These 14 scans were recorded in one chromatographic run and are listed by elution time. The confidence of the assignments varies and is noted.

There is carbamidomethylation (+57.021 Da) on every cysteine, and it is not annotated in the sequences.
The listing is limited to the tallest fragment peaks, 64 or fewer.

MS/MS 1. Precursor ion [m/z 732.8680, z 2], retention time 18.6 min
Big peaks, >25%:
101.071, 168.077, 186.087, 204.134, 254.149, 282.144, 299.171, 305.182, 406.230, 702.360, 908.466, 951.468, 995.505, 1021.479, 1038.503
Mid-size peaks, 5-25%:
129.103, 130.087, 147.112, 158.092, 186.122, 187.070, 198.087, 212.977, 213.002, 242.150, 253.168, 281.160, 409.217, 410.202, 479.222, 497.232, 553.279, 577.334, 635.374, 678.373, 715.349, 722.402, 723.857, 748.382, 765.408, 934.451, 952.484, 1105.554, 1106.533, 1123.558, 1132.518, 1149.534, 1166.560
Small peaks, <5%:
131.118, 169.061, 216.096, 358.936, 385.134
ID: QGIQSGESTK(carb)TTGK 90%
Calculated monoisotopic mass: 1463.7216 Da
Precursor error: -0.1 ppm
Measured neutral mass: 1463.721 Da
What each peak is: 299.171 -> b(3); 186.087 -> b(2); 282.144 -> b(3)-17; 406.230 -> y(4); 1038.503 -> y(10); 305.182 -> y(3); 204.134 -> y(2); 101.071 -> a(1); 168.077 -> b(2)-18; 1021.479 -> y(10)-17; 951.468 -> y(9); 129.103 -> y(1)-18; 1149.534 -> y(11)-17; 242.150 -> internal-IQ; 409.217 -> b(4)-18; 934.451 -> y(9)-17; 765.408 -> y(7); 410.202 -> b(4)-17; 281.160 -> b(3)-18; 158.092 -> a(2); 748.382 -> y(7)-17; 723.857 -> precursor-18(2+); 147.112 -> y(1); 198.087 -> internal-QS-18; 1166.560 -> y(11); 678.373 -> y(6); 186.122 -> y(2)-18; 497.232 -> b(5)-17; 130.087 -> y(1)-17; 187.070 -> internal-GE; 577.334 -> y(5); 216.096 -> internal-QS; 169.061 -> b(2)-17

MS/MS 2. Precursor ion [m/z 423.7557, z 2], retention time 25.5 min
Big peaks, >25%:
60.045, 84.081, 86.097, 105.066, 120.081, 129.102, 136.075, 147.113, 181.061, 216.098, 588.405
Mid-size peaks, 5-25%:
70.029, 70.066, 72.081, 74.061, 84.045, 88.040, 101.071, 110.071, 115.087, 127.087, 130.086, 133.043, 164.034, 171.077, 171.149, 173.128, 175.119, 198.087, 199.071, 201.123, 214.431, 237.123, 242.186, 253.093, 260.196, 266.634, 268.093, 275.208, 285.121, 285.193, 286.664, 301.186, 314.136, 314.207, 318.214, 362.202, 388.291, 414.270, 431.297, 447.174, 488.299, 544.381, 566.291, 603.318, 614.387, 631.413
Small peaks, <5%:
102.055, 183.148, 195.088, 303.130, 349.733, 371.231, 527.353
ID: SQSLLK(carb)K 90%
Calculated monoisotopic mass: 845.4971 Da
Precursor error: -0.3 ppm
Measured neutral mass: 845.497 Da
What each peak is: 86.097 -> imm L/I; 129.102 -> y(1)-18; 60.045 -> a(1); 216.098 -> b(2); 84.081 -> imm K-17; 147.113 -> y(1); 130.086 -> y(1)-17; 614.387 -> y(5)-17; 631.413 -> y(5); 199.071 -> b(2)-17; 301.186 -> y(2)-17; 314.207 -> internal-SLL; 318.214 -> y(2); 431.297 -> y(3); 414.270 -> y(3)-17; 285.121 -> b(3)-18; 84.045 -> imm Q-17; 198.087 -> b(2)-18; 101.071 -> imm Q; 544.381 -> y(4); 527.353 -> y(4)-17; 371.231 -> y(6)-18(2+); 303.130 -> b(3)

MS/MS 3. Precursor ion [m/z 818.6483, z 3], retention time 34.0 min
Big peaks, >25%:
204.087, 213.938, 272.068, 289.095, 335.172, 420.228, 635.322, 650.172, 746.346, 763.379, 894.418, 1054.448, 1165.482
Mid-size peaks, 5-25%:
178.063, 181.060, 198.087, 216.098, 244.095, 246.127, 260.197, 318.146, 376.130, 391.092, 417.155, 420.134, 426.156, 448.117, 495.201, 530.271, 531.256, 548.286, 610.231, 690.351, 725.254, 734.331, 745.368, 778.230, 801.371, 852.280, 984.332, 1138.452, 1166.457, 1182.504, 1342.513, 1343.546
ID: YK(carb)CDDGSDQCQCMQSQCIK 90%
Calculated monoisotopic mass: 2452.9174 Da
Precursor error: +2.3 ppm
Measured neutral mass: 2452.923 Da
What each peak is: 635.322 -> y(5); 420.228 -> y(3); 1054.448 -> y(8); 894.418 -> y(7); 763.379 -> y(6); 289.095 -> internal-QC; 746.346 -> y(6)-17; 335.172 -> b(2); 1165.482 -> y(9)-17; 318.146 -> b(2)-17; 260.197 -> y(2); 1182.504 -> y(9); 244.095 -> internal-DQ; 548.286 -> y(4); 495.201 -> b(3); 745.368 -> y(6)-18; 420.134 -> internal-QCM; 725.254 -> b(5); 531.256 -> y(4)-17; 426.156 -> b(7)-18(2+); 984.332 -> b(8); 610.231 -> b(4); 417.155 -> internal-QCQ; 852.280 -> b(7)-17; 391.092 -> internal-CDD; 448.117 -> internal-CDDG; 376.130 -> internal-SQC; 216.098 -> internal-QS; 198.087 -> internal-QS-18

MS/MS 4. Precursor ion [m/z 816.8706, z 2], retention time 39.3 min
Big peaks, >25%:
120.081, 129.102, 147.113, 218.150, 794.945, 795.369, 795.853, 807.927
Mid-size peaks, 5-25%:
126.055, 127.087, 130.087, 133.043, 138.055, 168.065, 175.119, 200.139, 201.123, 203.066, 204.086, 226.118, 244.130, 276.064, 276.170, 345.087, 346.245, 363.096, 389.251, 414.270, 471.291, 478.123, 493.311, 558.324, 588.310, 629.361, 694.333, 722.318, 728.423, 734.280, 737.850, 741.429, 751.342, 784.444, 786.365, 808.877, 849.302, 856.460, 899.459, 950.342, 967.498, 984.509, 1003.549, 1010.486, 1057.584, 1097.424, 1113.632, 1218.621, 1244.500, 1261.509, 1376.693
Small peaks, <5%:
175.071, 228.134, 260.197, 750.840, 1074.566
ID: DSCDK(carb)QDTFFKAK 55%; else DSCDKQDTFFK(carb)AK 30%
Too few site-determining ions to place the modification firmly.
Measured neutral mass: 1631.727 Da
What each peak is for the first candidate: 129.102 -> y(1)-18; 218.150 -> y(2); 120.081 -> imm F; 147.113 -> y(1); 130.087 -> y(1)-17; 133.043 -> imm C(cam); 856.460 -> y(7); 984.509 -> y(8); 346.245 -> y(3); 345.087 -> b(3)-18; 200.139 -> y(2)-18; 741.429 -> y(6); 203.066 -> b(2); 478.123 -> b(4); 363.096 -> b(3); 751.342 -> y(12)-17(2+) M+1; 493.311 -> y(4); 201.123 -> y(2)-17; 175.071 -> a(2); 750.840 -> y(12)-17(2+)

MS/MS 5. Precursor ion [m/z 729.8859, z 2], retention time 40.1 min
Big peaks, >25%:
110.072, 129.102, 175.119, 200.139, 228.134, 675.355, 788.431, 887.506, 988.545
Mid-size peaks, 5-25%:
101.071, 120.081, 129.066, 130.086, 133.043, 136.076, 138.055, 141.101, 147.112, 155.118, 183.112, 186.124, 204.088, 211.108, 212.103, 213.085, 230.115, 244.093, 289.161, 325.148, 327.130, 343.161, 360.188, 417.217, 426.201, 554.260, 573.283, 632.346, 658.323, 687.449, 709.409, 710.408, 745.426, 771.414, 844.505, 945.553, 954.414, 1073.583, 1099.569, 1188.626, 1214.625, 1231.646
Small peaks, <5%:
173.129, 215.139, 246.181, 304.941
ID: NLDQTVISK(carb)QNR 90%
Calculated monoisotopic mass: 1457.7587 Da
Precursor error: -1.0 ppm
Measured neutral mass: 1457.757 Da
What each peak is: 200.139 -> a(2); 788.431 -> y(6); 675.355 -> y(5); 228.134 -> b(2); 887.506 -> y(7); 175.119 -> y(1); 988.545 -> y(8); 1214.625 -> y(10)-17; 211.108 -> b(2)-17; 771.414 -> y(6)-17; 1231.646 -> y(10); 658.323 -> y(5)-17; 343.161 -> b(3); 244.093 -> internal-DQ; 554.260 -> b(5)-18; 417.217 -> y(3); 212.103 -> internal-QT-18; 325.148 -> b(3)-18; 289.161 -> y(2); 1099.569 -> y(9)-17; 230.115 -> internal-QT; 101.071 -> imm Q

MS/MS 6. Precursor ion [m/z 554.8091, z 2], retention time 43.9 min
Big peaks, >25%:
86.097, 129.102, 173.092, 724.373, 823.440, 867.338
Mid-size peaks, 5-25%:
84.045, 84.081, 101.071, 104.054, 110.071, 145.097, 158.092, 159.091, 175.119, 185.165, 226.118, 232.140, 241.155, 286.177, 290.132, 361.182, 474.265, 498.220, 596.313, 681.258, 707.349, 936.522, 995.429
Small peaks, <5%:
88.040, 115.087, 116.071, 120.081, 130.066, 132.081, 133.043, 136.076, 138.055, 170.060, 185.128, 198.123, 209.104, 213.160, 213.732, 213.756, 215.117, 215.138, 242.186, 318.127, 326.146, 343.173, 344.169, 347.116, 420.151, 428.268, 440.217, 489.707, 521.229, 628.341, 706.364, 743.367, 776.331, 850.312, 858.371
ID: TALVQN(-nh3)GPGLR 60%; else TALVQ(-nh3)NGPGLR 10%
Too few site-determining ions to place the modification firmly.
Measured neutral mass: 1107.604 Da
What each peak is for the first candidate: 86.097 -> imm L/I; 724.373 -> y(7); 173.092 -> b(2); 823.440 -> y(8); 145.097 -> a(2); 175.119 -> y(1); 286.177 -> b(3); 936.522 -> y(9); 596.313 -> y(6); 707.349 -> y(7)-17; 101.071 -> imm Q; 84.045 -> imm Q-17; 158.092 -> y(1)-17

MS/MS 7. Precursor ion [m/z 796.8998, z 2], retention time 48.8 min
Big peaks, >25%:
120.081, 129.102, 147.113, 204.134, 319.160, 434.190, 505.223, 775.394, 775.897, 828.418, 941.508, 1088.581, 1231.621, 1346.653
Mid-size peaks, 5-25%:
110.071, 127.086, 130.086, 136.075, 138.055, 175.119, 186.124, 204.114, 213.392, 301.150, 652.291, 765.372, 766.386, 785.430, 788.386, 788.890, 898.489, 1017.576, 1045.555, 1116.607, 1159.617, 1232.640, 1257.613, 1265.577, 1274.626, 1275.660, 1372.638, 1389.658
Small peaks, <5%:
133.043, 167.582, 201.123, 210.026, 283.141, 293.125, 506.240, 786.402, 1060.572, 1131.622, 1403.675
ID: K(carb)RIEEELFADDGK 85%
Calculated monoisotopic mass: 1591.7842 Da
Precursor error: +0.5 ppm
Measured neutral mass: 1591.785 Da
What each peak is: 204.134 -> y(2); 129.102 -> y(1)-18; 319.160 -> y(3); 120.081 -> imm F; 434.190 -> y(4); 147.113 -> y(1); 505.223 -> y(5); 941.508 -> b(7); 828.418 -> b(6); 1088.581 -> b(8); 130.086 -> y(1)-17; 186.124 -> y(2)-18; 652.291 -> y(6); 1274.626 -> b(10); 1372.638 -> b(11)-17; 788.890 -> precursor-17(2+) M+1; 1389.658 -> b(11); 788.386 -> precursor-17(2+); 1159.617 -> b(9); 765.372 -> y(7); 301.150 -> y(3)-18; 1257.613 -> b(10)-17; 1265.577 -> y(11); 1060.572 -> a(8); 1403.675 -> y(12)-18

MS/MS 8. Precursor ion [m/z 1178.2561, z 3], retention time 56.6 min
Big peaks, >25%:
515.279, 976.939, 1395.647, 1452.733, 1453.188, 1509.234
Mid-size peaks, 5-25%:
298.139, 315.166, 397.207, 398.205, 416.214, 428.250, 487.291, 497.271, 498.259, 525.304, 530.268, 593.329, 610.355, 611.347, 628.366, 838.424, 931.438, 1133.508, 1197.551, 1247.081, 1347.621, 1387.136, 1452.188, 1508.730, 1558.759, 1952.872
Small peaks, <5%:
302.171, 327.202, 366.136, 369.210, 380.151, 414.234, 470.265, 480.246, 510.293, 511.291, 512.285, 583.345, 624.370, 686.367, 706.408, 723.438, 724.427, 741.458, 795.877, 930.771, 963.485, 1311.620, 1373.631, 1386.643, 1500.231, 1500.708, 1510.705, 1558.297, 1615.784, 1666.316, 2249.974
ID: TVTNVLLPAEVKPTDTCTPCYVAGQERPGNSR isolated at M+2 90%
Calculated monoisotopic mass: 3529.7294 Da
Measured neutral mass: 3531.746 Da (M+2 peak)
What each peak is: 1395.647 -> y(25)(2+); 515.279 -> b(5); 1509.234 -> y(27)(2+) M+1; 976.939 -> y(17)(2+); 1133.508 -> y(20)(2+); 315.166 -> internal-VTN; 1452.188 -> y(26)(2+); 610.355 -> b(6)-18; 497.271 -> b(5)-18; 398.205 -> b(4)-18; 1508.730 -> y(27)(2+); 1387.136 -> y(25)-17(2+); 498.259 -> b(5)-17; 628.366 -> b(6); 611.347 -> b(6)-17; 530.268 -> y(5); 1952.872 -> y(17); 1247.081 -> y(22)(2+); 428.250 -> internal-TNVL; 416.214 -> b(4); 397.207 -> internal-PAEV; 298.139 -> internal-PAE; 525.304 -> internal-PAEVK; 1197.551 -> y(21)(2+); 487.291 -> a(5); 624.370 -> b(12)-18(2+); 1500.231 -> y(27)-17(2+); 414.234 -> internal-VTNV; 724.427 -> b(7)-17; 1386.643 -> y(25)-18(2+); 686.367 -> y(6); 327.202 -> internal-NVL; 1311.620 -> y(23)(2+); 741.458 -> b(7); 302.171 -> b(3); 723.438 -> b(7)-18; 795.877 -> y(14)(2+)

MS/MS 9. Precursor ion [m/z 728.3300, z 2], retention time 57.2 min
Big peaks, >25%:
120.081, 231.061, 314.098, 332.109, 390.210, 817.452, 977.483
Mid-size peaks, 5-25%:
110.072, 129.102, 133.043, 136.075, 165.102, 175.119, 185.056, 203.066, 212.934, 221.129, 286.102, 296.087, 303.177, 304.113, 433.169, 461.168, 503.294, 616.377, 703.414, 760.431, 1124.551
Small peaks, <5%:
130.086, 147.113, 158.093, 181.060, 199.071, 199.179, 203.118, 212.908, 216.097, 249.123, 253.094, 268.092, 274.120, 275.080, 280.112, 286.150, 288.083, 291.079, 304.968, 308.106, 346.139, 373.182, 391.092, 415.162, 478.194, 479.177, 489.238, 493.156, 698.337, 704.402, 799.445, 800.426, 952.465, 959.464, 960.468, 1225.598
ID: GE(co2)TFCGGSLISQR 90%
Calculated monoisotopic mass: 1454.6460 Da
Precursor error: -0.4 ppm
Measured neutral mass: 1454.645 Da
What each peak is: 977.483 -> y(9); 817.452 -> y(8); 314.098 -> b(3)-18; 390.210 -> y(3); 120.081 -> imm F; 332.109 -> b(3); 231.061 -> b(2); 760.431 -> y(7); 1124.551 -> y(10); 503.294 -> y(4); 175.119 -> y(1); 221.129 -> internal-TF-28; 703.414 -> y(6); 616.377 -> y(5); 133.043 -> imm C(cam); 461.168 -> b(4)-18; 304.113 -> a(3); 203.066 -> a(2); 303.177 -> y(2); 308.106 -> internal-FC; 799.445 -> y(8)-18; 373.182 -> y(3)-17; 216.097 -> internal-SQ; 158.093 -> y(1)-17; 249.123 -> internal-TF; 800.426 -> y(8)-17; 275.080 -> internal-CGG; 959.464 -> y(9)-18; 1225.598 -> y(11); 479.177 -> b(4); 286.150 -> y(2)-17; 280.112 -> internal-FC-28

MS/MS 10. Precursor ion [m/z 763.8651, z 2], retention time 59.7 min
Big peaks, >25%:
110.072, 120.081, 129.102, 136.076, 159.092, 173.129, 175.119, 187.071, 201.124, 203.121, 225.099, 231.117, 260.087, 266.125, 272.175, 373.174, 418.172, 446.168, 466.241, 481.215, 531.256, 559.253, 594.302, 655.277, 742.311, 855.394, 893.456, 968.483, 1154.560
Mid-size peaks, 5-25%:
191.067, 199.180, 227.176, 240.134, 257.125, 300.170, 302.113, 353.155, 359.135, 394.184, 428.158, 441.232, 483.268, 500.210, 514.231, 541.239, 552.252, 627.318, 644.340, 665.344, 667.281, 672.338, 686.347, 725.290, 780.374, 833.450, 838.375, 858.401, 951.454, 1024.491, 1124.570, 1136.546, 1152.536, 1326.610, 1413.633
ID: ISGDWILSHQQADG 99%
Calculated monoisotopic mass: 1525.7161 Da
Precursor error: -0.3 ppm
Measured neutral mass: 1525.716 Da
Cleavage: one end was not made by the enzyme
What each peak is: 159.092 -> imm W; 173.129 -> a(2); 201.124 -> b(2); 855.394 -> y(8); 446.168 -> internal-SGDW; 559.253 -> b(5); 655.277 -> y(6); 742.311 -> y(7); 968.483 -> y(9); 531.256 -> a(5); 373.174 -> b(4); 110.072 -> imm H; 260.087 -> internal-SGD; 466.241 -> internal-LSHQ; 266.125 -> internal-HQ; 1154.560 -> y(10); 481.215 -> internal-SHQQ; 225.099 -> internal-SH; 187.071 -> internal-AD; 272.175 -> internal-WI-28; 353.155 -> internal-SHQ; 359.135 -> internal-GDW; 191.067 -> y(2); 1413.633 -> y(13); 838.375 -> y(8)-17; 672.338 -> b(6); 240.134 -> b(3)-18; 227.176 -> internal-IL; 500.210 -> y(5)-18; 541.239 -> b(5)-18; 1326.610 -> y(12); 302.113 -> internal-DW; 725.290 -> y(7)-17; 300.170 -> internal-WI; 644.340 -> a(6); 394.184 -> internal-HQQ; 1136.546 -> y(10)-18; 951.454 -> y(9)-17; 199.180 -> internal-IL-28; 257.125 -> internal-QQ

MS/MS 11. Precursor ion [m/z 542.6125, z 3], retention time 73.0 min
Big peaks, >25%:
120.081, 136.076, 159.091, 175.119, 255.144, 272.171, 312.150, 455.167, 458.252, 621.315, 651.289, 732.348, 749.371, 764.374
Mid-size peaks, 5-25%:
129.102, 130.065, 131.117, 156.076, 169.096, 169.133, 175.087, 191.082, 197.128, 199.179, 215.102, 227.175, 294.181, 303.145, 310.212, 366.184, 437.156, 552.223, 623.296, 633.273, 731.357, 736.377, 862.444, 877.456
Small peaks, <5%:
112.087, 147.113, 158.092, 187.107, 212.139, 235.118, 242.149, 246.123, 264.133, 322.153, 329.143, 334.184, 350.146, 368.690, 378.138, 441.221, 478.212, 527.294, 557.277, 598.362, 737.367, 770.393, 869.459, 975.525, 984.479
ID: W(ox)DHPVLLQYWPR 60%; else WDH(ox)PVLLQYWPR 15%
Too few site-determining ions to place the modification firmly.
Measured neutral mass: 1624.816 Da
What each peak is for the first candidate: 621.315 -> y(4); 272.171 -> y(2); 764.374 -> b(6); 749.371 -> y(5); 651.289 -> b(5); 455.167 -> b(3); 255.144 -> y(2)-17; 458.252 -> y(3); 136.076 -> imm Y; 175.119 -> y(1); 159.091 -> imm W; 732.348 -> y(5)-17; 437.156 -> b(3)-18; 877.456 -> b(7); 623.296 -> a(5); 736.377 -> a(6); 199.179 -> internal-LL-28; 197.128 -> internal-PV; 169.133 -> internal-PV-28; 175.087 -> a(1); 227.175 -> internal-LL; 552.223 -> b(4); 310.212 -> internal-PVL; 633.273 -> b(5)-18; 322.153 -> internal-YW-28; 235.118 -> internal-HP; 158.092 -> y(1)-17; 242.149 -> internal-LQ; 350.146 -> internal-YW; 334.184 -> internal-HPV; 441.221 -> y(3)-17; 112.087 -> imm R-17; 478.212 -> internal-QYW

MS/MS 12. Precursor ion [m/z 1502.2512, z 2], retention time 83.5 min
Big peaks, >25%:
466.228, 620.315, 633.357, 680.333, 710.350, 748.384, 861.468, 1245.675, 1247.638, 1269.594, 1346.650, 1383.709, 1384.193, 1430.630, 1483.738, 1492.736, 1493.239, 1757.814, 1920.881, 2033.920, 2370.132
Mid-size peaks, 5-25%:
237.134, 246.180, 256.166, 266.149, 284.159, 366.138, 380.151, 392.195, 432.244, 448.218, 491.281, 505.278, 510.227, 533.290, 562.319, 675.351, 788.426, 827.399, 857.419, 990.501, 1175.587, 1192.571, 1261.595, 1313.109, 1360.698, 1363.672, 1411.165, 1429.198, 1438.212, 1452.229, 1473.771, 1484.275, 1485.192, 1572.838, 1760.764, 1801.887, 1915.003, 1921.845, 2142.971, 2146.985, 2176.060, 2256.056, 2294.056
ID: VHGSEGLFCTINDVIDREVLDAAGSSLK isolated at M+1 99%
Calculated monoisotopic mass: 3001.4815 Da
Measured neutral mass: 3002.488 Da (M+1 peak)
What each peak is: 633.357 -> y(7); 1493.239 -> precursor-17(2+); 1346.650 -> y(25)-17(2+); 748.384 -> y(8); 1245.675 -> y(12); 861.468 -> y(9); 2370.132 -> b(21); 1430.630 -> b(13); 680.333 -> b(7); 1757.814 -> b(16); 1492.736 -> precursor-18(2+); 1572.838 -> y(15); 827.399 -> b(8); 491.281 -> y(5); 237.134 -> b(2); 562.319 -> y(6); 1360.698 -> y(13); 510.227 -> b(5); 2176.060 -> y(20); 1915.003 -> y(18); 1473.771 -> y(14); 1452.229 -> y(27)(2+)

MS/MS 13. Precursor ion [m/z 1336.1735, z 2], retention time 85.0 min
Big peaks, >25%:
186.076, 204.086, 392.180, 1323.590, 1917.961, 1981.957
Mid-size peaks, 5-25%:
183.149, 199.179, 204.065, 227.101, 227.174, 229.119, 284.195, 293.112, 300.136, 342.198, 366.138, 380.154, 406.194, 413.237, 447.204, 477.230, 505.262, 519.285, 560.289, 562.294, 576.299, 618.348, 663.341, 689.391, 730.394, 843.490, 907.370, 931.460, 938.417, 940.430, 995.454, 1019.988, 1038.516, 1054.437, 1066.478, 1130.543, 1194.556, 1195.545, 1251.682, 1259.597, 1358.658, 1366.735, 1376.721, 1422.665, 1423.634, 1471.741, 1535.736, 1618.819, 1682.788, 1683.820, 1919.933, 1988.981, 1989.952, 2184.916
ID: LLYEVAPMAFLVEQAGGM(ox)ATTGTQR isolated at M+1 99%
Calculated monoisotopic mass: 2669.3193 Da
Measured neutral mass: 2670.332 Da (M+1 peak)
What each peak is: 1981.957 -> y(19); 1323.590 -> y(13); 392.180 -> internal-YEV; 995.454 -> y(10); 1988.981 -> y(20)-64; 1358.658 -> y(14)-64; 1682.788 -> y(16); 505.262 -> internal-LYEV; 1422.665 -> y(14); 1535.736 -> y(15); 227.174 -> b(2); 519.285 -> b(4); 447.204 -> internal-PMAF; 931.460 -> y(10)-64; 199.179 -> a(2); 1259.597 -> y(13)-64; 560.289 -> internal-PMAFL; 1919.933 -> b(18)-17; 1194.556 -> y(12); 1618.819 -> y(16)-64; 1989.952 -> b(19)-18; 1066.478 -> y(11); 1471.741 -> y(15)-64; 618.348 -> b(5); 663.341 -> y(6); 938.417 -> y(9); 406.194 -> internal-LYE; 300.136 -> internal-APM; 562.294 -> y(5); 689.391 -> b(6)

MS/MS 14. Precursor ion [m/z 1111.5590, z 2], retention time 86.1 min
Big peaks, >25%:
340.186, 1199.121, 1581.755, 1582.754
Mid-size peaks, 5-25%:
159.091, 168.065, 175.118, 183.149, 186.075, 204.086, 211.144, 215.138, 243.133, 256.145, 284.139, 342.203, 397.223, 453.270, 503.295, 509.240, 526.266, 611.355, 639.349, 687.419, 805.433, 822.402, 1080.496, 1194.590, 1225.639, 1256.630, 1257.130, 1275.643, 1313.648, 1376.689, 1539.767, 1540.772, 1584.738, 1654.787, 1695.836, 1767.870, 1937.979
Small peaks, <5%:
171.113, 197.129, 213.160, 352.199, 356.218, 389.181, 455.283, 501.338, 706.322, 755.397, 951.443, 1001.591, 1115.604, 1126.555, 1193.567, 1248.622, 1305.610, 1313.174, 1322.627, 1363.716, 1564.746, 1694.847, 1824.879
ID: WPLEIPYQIEEGFDASGIR isolated at M+2 95%
Calculated monoisotopic mass: 2219.0899 Da
Measured neutral mass: 2221.103 Da (M+2 peak)
What each peak is: 1582.754 -> y(14) M+1; 1581.755 -> y(14); 340.186 -> internal-PLE; 526.266 -> b(4); 503.295 -> y(5); 175.118 -> y(1); 159.091 -> imm W; 453.270 -> internal-PLEI; 611.355 -> a(5); 397.223 -> b(3); 822.402 -> y(8); 1080.496 -> y(10); 639.349 -> b(5); 284.139 -> b(2); 256.145 -> a(2); 1193.567 -> y(11); 951.443 -> y(9); 389.181 -> internal-PYQ; 356.218 -> internal-LEI; 1694.847 -> y(15)

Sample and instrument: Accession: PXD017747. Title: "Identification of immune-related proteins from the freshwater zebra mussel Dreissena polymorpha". Organism of origin: Dreissena polymorpha. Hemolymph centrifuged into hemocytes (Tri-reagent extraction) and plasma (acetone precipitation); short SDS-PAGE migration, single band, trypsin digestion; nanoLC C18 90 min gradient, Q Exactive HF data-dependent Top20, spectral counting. The digesting enzyme was trypsin. For these measurements the instrument was Q Exactive HF.